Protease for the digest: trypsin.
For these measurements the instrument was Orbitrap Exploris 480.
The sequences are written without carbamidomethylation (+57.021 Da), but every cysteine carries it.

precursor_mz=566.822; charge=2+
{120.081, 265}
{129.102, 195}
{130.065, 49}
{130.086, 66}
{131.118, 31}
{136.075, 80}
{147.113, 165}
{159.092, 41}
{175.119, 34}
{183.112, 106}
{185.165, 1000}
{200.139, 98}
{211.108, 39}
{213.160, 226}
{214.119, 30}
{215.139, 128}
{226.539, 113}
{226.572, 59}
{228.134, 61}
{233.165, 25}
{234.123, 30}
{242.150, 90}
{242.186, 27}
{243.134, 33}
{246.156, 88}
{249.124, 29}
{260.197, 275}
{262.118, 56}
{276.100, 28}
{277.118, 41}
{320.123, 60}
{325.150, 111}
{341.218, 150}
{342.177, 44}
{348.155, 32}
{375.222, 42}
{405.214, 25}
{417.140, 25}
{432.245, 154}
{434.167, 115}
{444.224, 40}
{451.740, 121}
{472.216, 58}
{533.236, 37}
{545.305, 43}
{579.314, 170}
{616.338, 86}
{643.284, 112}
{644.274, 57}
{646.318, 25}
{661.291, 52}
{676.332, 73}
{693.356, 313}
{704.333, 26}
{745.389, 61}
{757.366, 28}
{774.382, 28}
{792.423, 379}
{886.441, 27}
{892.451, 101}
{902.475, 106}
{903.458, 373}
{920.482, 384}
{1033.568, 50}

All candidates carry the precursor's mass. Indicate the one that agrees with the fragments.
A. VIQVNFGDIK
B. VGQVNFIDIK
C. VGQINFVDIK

A fits best. Match counts for b and y ions: 11 for A, 4 for B and 4 for C.

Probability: 99%
Labelled peaks:
mz,ion
120.081,immonium F
129.102,y1-H2O
130.086,y1-NH3
147.113,y1
185.165,a2
200.139,int. QV-CO
213.160,b2
214.119,int. VN
228.134,int. QV
234.123,int. NF-CO
242.150,int. IQ
242.186,y2-H2O
260.197,y2
262.118,int. NF
320.123,int. FGD
341.218,b3
342.177,int. QVN
375.222,y3
432.245,y4
434.167,int. NFGD
451.740,y8-H2O++
579.314,y5
676.332,y6-NH3
693.356,y6
792.423,y7
902.475,y8-H2O
903.458,y8-NH3
920.482,y8
1033.568,y9